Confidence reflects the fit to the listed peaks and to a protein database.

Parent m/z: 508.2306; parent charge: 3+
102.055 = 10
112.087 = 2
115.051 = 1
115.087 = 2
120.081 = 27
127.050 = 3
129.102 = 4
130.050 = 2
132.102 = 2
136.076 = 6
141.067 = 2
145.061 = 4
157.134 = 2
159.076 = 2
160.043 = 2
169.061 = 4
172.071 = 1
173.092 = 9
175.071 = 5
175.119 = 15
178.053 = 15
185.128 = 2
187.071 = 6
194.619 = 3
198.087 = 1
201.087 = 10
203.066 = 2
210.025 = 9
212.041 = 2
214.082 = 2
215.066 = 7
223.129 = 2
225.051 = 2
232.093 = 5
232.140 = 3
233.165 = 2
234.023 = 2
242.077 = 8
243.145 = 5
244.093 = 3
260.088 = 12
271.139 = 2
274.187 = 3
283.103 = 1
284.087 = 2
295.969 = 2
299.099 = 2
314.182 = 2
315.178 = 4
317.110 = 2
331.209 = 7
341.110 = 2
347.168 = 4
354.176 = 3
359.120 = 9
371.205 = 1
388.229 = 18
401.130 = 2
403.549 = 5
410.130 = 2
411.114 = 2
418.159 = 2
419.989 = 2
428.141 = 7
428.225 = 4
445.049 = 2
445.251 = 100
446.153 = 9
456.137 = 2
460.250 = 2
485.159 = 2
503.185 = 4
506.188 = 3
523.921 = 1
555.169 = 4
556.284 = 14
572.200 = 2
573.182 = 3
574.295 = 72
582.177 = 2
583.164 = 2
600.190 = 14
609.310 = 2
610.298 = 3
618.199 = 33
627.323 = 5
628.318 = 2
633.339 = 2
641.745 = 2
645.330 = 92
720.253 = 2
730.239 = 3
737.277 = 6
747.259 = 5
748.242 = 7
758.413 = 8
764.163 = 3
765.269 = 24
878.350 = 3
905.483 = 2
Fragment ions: 232.140 -> y2, 331.209 -> y3, 388.229 -> y4, 194.619 -> y4 2+, 445.251 -> y5, 223.129 -> y5 2+, 203.066 -> b2, 260.088 -> b3, 446.153 -> b5, 314.182 -> y3-NH3, 371.205 -> y4-NH3, 428.225 -> y5-NH3, 242.077 -> b3-H2O, 428.141 -> b5-H2O, 175.071 -> a2, 232.093 -> a3, 418.159 -> a5, 172.071 -> internal GGG, 244.093 -> internal GEG, 271.139 -> internal GGGV, 359.120 -> internal GEGD, 102.055 -> immonium E, 112.087 -> immonium R-NH3, 120.081 -> immonium F
What it could be:
1. DSGEGDFLAEGGGVRG	weak
2. DSGEGDFLAGEGGVRG	very weak

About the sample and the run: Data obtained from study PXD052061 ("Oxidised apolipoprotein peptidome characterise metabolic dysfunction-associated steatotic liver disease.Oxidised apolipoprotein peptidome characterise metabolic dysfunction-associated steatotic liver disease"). Sample source (organism): Homo sapiens. The sample: material: serum. Proteolytic digestion was not part of the sample preparation. For these measurements the instrument was Q Exactive.